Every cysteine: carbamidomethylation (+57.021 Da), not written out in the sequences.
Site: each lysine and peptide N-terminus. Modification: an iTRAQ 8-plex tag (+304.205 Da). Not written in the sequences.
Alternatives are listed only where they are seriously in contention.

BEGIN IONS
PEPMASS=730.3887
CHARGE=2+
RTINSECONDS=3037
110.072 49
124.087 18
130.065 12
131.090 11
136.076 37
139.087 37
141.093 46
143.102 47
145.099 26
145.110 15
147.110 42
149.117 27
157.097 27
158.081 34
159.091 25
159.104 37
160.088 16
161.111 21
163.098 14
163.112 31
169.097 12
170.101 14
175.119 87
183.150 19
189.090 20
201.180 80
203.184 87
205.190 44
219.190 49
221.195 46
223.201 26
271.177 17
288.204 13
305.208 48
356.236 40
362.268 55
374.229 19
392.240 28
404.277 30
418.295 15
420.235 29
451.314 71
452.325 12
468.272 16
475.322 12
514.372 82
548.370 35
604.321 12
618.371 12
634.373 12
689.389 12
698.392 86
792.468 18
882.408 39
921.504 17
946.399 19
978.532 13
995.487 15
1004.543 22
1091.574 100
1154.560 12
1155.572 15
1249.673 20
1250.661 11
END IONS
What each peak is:
175.119	y1
288.204	y2
514.372	y4
792.468	y6
921.504	y7
392.240	b1
946.399	b5
271.177	y2-NH3
1004.543	y8-CH4SO
604.321	b3-CH4SO
1154.560	b7-H2O
698.392	parent-CH4SO 2+
136.076	immonium Y
1155.572	b7-H2O isotope
Candidate: SM(ox)EYDILIR, high
Chemical formula: C57[13C]7H106N15[15N]O20S
Monoisotopic mass: 1458.7695 Da
Mass error: -4.6 ppm
Share of listed intensity explained: 23%
Observed mass: 1458.763 Da
Order not fixed by the main ion series: Y4-D5

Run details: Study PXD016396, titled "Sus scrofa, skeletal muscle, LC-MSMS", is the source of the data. The material is from Sus scrofa domesticus. Proteins were proteolysed with trypsin. Note that the data were acquired on Orbitrap Fusion with HCD fragmentation.